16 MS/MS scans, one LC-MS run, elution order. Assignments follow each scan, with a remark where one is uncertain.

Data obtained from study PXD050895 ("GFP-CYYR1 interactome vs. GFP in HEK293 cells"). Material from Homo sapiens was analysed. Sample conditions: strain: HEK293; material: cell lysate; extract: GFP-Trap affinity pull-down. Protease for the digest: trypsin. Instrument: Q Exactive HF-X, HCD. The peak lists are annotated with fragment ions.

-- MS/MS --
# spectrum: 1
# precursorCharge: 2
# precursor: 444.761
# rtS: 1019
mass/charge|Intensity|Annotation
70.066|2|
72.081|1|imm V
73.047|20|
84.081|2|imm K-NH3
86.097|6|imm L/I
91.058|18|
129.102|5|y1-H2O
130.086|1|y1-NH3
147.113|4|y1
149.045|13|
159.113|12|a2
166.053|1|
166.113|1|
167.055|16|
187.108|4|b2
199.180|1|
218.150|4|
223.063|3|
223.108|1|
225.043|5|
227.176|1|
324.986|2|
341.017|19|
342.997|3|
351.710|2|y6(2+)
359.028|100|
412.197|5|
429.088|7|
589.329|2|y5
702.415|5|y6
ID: SVIENAKK
Reliability: highly likely
Chemical formula: C38H69N11O13
Calculated monoisotopic mass: 887.5076 Da
Backbone bonds with an ion: 3 of 7
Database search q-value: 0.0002

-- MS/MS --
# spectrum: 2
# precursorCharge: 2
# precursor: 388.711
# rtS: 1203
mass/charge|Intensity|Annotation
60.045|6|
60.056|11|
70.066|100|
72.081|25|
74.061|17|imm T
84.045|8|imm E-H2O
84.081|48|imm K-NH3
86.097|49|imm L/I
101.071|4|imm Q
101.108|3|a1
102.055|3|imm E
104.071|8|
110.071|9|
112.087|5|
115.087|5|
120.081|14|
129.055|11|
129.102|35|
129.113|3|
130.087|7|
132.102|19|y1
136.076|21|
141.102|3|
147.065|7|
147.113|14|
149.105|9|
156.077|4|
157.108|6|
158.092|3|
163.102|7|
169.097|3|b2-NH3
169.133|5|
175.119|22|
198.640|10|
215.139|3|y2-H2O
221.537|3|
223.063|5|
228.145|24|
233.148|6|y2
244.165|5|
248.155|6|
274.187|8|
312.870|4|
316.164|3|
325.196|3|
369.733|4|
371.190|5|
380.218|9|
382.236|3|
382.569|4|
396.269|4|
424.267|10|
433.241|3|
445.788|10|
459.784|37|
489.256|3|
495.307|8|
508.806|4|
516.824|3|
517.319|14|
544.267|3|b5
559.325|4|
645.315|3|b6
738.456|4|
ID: KGETQTL
Reliability: more likely than not

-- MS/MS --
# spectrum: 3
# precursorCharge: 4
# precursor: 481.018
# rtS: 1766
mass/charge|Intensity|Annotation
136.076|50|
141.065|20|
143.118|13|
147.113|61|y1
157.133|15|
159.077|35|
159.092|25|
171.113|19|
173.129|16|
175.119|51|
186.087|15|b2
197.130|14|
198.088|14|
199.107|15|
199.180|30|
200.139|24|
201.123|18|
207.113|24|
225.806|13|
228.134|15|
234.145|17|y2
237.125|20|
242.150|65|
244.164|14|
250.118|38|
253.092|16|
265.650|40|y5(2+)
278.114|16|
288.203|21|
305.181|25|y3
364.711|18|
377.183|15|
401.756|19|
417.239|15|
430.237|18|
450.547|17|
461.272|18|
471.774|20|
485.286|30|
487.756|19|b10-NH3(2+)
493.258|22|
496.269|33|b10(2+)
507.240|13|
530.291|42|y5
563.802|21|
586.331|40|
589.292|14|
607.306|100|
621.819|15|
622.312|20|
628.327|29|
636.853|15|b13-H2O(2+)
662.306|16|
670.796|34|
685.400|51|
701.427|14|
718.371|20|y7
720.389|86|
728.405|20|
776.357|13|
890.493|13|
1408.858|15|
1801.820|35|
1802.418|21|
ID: ANGVKPSTVHVISTPQASK
Reliability: highly likely
Chemical formula: C83H141N25O27
Calculated monoisotopic mass: 1920.0429 Da
Backbone bonds with an ion: 7 of 18
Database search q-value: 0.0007

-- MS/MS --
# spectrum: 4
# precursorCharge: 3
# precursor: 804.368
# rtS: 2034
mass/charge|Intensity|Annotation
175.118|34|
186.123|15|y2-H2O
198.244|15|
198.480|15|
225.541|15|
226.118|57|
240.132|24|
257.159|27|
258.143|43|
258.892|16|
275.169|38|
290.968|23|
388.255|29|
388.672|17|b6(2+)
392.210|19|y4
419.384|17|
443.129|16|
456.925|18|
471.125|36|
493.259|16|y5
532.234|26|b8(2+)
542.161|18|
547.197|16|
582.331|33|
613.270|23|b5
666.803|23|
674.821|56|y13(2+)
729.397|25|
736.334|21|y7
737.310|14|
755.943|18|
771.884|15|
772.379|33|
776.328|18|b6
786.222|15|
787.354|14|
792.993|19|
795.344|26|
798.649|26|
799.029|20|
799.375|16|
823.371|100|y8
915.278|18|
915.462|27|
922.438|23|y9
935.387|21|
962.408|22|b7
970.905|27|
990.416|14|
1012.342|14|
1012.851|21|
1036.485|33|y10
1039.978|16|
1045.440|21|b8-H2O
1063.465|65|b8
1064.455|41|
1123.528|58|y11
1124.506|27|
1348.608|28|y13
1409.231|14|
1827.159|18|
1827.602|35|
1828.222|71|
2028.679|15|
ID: KMSEHYWTPQSNVSNETSTGK
Reliability: almost certain
Chemical formula: C102H155N29O37S
Calculated monoisotopic mass: 2410.0859 Da
Backbone bonds with an ion: 11 of 20
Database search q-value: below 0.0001

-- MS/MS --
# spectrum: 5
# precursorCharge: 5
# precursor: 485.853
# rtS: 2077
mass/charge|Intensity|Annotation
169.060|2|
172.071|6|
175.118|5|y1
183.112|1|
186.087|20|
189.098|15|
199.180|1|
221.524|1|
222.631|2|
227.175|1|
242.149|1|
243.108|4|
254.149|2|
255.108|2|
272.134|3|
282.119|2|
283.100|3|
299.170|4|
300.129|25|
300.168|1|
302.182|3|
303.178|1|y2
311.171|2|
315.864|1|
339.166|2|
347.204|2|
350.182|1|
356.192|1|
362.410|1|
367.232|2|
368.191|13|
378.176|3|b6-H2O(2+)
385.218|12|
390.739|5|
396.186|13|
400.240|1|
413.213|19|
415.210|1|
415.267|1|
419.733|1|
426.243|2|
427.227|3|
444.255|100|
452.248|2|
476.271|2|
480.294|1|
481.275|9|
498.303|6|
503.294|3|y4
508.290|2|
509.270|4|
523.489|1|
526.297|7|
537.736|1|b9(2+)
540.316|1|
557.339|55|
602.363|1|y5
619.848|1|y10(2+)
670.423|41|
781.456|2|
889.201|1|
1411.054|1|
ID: NHHQQQVDSIIKEHEVSIQR
Reliability: highly likely
Chemical formula: C102H165N35O34
Calculated monoisotopic mass: 2424.2258 Da
Backbone bonds with an ion: 6 of 19
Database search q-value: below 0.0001
Probably mixed in: GGGQIIPTAR [z=2] - b3 172.07, b4 300.13, y3 347.20, b5 413.21, y4 444.26, b6 526.30, y5 557.34, y6 670.42

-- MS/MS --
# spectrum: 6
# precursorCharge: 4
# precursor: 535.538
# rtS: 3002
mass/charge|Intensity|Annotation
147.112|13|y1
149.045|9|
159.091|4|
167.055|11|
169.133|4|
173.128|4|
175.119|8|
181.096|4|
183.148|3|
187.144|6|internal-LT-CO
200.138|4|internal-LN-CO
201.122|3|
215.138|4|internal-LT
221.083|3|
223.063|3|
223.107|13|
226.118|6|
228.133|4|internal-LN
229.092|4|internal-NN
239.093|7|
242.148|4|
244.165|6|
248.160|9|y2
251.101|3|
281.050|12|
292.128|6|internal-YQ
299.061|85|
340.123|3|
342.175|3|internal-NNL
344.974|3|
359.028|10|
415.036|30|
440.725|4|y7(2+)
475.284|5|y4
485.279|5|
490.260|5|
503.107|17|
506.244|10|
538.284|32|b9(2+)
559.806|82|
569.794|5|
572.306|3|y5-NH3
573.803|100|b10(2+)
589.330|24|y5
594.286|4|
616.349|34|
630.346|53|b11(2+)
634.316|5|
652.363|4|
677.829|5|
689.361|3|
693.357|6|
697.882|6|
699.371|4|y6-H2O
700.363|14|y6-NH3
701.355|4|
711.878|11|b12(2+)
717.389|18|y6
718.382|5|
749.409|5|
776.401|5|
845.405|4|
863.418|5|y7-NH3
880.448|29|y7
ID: RDAYVSRLNAIYQNNLTK
Reliability: almost certain
Chemical formula: C93H151N29O29
Calculated monoisotopic mass: 2138.1232 Da
Backbone bonds with an ion: 8 of 17
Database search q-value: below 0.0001

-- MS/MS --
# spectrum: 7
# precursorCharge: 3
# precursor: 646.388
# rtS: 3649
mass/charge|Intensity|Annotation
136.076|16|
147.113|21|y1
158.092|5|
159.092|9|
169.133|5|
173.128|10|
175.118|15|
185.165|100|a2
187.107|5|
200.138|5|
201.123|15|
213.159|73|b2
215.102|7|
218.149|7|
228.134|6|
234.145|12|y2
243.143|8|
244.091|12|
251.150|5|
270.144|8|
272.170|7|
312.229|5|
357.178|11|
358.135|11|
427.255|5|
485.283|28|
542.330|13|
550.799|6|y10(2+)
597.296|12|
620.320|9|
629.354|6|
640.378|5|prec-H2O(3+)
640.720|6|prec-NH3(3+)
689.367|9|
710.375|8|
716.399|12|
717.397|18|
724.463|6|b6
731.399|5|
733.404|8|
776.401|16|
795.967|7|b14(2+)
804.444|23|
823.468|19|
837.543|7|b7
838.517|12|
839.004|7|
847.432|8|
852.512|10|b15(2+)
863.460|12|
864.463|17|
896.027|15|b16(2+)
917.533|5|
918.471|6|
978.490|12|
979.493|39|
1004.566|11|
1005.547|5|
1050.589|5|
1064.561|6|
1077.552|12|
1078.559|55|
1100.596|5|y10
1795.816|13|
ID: IVIRELLPNGLRESISK
Reliability: highly likely
Chemical formula: C86H153N25O25
Calculated monoisotopic mass: 1936.1469 Da
Backbone bonds with an ion: 6 of 16
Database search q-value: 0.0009
Probably mixed in: VIVDFSSPNIAK [z=2] - y2 218.15, b3 312.23, b4 427.26, y5 542.33, y8 863.46, y9 978.49, y10 1077.55

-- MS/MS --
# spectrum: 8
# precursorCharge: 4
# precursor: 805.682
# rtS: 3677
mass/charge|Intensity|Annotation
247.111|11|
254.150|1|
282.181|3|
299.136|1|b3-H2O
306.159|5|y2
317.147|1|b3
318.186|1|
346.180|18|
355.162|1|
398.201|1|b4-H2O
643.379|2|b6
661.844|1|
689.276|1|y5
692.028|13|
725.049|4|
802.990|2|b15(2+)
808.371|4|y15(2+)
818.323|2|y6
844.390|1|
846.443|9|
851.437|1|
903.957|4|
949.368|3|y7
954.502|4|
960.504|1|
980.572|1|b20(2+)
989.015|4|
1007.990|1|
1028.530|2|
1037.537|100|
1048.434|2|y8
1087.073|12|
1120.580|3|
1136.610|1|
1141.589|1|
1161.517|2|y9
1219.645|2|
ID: TNTVKVPKPIKVLDAPGGGSVLVMEHMDMR
Reliability: highly likely
Chemical formula: C140H239N39O41S3
Calculated monoisotopic mass: 3218.6978 Da
Backbone bonds with an ion: 10 of 29
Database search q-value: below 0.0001

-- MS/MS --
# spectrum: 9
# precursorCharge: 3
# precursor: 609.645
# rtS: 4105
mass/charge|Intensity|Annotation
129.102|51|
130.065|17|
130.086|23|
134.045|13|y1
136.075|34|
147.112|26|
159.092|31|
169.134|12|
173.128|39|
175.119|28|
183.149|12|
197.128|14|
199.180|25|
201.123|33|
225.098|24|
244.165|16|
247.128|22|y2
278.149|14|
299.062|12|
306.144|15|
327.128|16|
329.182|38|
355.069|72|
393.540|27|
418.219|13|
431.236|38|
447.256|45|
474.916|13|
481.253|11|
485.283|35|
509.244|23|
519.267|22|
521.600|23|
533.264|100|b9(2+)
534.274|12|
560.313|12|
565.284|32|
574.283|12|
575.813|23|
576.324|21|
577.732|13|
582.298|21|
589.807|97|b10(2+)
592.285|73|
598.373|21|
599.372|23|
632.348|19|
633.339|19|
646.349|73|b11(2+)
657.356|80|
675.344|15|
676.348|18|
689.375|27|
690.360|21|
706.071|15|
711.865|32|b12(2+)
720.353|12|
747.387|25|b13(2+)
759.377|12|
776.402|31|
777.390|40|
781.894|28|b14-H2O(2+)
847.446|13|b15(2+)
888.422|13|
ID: HGSTFRELHLLMASLD
Reliability: highly likely
Chemical formula: C80H127N23O24S
Calculated monoisotopic mass: 1825.9145 Da
Backbone bonds with an ion: 7 of 15
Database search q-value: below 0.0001

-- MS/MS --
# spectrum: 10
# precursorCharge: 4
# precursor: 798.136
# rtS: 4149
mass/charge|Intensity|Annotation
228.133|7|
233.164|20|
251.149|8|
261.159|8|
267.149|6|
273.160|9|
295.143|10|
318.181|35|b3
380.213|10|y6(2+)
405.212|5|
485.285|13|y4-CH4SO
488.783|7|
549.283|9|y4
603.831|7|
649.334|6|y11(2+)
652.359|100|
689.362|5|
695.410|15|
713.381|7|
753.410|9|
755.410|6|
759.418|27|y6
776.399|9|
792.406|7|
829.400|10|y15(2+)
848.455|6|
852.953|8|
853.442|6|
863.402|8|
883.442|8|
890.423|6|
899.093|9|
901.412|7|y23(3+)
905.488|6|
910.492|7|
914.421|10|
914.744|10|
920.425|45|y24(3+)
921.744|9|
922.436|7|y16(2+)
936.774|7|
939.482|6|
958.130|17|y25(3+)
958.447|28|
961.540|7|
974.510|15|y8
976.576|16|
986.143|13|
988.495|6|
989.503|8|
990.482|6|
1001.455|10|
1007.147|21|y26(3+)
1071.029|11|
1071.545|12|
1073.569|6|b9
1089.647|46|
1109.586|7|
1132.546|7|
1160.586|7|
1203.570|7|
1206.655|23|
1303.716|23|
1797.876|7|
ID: GIFLGDQWRDSAWGTSDHSVSQPIM[+15.9949]VQR
Reliability: highly likely
Chemical formula: C139H209N41O44S
Calculated monoisotopic mass: 3188.5098 Da
Backbone bonds with an ion: 11 of 27
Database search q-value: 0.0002

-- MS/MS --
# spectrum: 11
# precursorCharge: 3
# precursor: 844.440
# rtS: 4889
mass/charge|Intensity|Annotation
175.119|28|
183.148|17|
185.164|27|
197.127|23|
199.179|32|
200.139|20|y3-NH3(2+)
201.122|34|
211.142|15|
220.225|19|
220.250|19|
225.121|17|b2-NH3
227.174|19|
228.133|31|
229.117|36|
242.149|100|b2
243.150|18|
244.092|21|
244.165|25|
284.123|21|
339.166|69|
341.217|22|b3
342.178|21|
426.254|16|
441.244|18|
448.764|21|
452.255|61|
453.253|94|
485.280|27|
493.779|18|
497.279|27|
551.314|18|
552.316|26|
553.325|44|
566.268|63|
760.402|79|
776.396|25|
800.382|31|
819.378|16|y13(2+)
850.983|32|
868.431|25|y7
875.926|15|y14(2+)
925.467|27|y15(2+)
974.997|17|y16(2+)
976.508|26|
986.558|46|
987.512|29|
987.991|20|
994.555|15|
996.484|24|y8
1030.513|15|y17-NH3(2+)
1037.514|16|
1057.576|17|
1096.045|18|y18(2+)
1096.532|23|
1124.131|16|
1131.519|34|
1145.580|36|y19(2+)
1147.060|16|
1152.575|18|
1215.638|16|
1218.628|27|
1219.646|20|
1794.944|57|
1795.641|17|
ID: LQVNQVVIHEDFIQSCFDRLK
Reliability: highly likely
Chemical formula: C113H179N31O33S
Calculated monoisotopic mass: 2530.3002 Da
Backbone bonds with an ion: 8 of 20
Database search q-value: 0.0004

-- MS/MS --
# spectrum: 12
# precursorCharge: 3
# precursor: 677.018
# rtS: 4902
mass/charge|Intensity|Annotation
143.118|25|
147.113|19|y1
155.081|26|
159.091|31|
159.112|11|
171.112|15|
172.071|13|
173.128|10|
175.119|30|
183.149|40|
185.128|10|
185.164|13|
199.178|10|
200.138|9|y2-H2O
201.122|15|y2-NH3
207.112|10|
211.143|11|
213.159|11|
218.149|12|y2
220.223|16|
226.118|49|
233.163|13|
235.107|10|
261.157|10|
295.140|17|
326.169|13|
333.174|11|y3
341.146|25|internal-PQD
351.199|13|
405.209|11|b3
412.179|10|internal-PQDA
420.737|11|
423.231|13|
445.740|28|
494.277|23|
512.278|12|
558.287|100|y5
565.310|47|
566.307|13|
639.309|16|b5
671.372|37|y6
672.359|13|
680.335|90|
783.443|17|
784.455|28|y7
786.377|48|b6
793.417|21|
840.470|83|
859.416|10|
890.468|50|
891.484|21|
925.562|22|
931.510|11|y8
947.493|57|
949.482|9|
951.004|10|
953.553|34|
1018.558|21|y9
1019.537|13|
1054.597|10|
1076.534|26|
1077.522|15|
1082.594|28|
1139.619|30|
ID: KEFSFFPQSFILPQDAK
Reliability: almost certain
Chemical formula: C98H141N21O26
Calculated monoisotopic mass: 2028.0357 Da
Backbone bonds with an ion: 11 of 16
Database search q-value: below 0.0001

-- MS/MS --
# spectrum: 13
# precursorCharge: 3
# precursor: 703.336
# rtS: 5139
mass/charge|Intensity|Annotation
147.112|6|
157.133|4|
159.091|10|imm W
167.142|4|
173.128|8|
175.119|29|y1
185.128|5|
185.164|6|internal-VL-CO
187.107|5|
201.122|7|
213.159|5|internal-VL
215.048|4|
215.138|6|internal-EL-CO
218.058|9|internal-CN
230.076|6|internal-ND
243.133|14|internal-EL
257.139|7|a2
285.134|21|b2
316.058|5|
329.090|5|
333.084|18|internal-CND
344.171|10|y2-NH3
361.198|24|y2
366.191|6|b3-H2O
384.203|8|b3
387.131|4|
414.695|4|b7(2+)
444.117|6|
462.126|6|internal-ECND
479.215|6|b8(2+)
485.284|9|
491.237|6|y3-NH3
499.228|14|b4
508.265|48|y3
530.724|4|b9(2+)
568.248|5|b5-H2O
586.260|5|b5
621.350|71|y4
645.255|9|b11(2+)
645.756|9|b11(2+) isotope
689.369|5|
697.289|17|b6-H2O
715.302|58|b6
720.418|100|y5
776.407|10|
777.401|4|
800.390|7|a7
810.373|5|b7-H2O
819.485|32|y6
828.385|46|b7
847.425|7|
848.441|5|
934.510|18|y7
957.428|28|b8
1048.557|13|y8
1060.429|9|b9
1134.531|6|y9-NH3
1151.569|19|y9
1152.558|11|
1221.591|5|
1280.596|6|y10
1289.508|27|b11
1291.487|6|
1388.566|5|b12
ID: HFVDSELECNDVVLFWR
Reliability: almost certain
Chemical formula: C96H138N24O28S
Calculated monoisotopic mass: 2106.9833 Da
Backbone bonds with an ion: 15 of 16
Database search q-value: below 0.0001

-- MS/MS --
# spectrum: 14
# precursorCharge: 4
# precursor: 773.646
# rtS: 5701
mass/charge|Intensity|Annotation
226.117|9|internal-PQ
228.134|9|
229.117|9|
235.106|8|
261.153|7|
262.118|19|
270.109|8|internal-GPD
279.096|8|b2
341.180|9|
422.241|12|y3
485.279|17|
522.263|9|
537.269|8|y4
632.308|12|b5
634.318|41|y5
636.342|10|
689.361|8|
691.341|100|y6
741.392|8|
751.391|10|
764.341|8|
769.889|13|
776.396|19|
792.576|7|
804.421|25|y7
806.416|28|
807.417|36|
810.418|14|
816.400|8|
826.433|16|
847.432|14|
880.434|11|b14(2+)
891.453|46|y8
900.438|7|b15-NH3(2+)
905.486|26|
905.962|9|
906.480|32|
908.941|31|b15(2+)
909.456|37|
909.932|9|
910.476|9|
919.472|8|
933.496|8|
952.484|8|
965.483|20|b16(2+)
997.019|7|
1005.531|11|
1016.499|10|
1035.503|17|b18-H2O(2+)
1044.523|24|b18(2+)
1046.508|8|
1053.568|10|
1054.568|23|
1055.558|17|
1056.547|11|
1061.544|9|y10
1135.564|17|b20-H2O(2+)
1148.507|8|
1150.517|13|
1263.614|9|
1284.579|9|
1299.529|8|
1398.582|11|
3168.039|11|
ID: YDPQKEAELRTWIEGLTGLSIGPDFQK
Reliability: almost certain
Chemical formula: C140H215N35O44
Calculated monoisotopic mass: 3090.5662 Da
Backbone bonds with an ion: 13 of 26
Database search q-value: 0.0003

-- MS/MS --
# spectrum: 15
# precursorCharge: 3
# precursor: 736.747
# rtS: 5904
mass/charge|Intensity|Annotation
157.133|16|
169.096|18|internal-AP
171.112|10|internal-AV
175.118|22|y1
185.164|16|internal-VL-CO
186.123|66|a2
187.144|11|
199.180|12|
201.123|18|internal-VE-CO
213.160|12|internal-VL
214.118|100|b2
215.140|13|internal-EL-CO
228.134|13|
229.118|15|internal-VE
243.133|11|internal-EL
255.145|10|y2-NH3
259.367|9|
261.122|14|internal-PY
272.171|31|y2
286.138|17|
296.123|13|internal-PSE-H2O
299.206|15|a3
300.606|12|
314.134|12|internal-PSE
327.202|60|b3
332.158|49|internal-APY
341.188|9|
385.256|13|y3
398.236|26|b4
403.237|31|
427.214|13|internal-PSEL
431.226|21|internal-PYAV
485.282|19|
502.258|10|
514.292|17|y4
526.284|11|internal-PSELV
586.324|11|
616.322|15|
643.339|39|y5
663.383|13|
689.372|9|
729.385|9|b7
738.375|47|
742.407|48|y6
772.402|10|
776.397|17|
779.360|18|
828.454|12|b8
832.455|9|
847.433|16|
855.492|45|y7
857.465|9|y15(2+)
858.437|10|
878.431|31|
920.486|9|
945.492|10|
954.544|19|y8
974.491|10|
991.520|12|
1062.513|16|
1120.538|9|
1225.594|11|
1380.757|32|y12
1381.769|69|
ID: NVLAPYAVPSELVLVEEIPR
Reliability: almost certain
Chemical formula: C102H166N24O30
Calculated monoisotopic mass: 2207.2202 Da
Backbone bonds with an ion: 14 of 19
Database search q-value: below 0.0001

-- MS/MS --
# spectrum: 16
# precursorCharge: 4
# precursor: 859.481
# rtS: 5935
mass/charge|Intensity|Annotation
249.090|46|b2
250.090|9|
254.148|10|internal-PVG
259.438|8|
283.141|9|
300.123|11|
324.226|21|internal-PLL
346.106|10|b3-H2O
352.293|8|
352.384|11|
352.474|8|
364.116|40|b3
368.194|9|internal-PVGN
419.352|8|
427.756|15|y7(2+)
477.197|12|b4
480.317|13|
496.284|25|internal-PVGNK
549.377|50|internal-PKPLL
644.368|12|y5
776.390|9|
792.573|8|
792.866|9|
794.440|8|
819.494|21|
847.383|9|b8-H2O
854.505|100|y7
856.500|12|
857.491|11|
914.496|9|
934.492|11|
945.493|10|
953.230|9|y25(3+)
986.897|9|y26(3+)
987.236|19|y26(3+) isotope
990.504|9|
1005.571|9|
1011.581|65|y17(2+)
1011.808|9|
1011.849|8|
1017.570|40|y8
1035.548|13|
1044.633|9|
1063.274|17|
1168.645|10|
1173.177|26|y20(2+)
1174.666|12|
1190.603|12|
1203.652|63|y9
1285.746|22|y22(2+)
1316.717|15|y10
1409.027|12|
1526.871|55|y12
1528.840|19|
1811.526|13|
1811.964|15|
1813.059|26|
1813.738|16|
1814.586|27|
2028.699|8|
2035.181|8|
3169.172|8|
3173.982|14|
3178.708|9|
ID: M[+15.9949]TDLTSSIPKPLLPVGNKPLIWYPLNLLER
Reliability: highly likely
Chemical formula: C160H260N38O43S
Calculated monoisotopic mass: 3433.9047 Da
Backbone bonds with an ion: 13 of 29
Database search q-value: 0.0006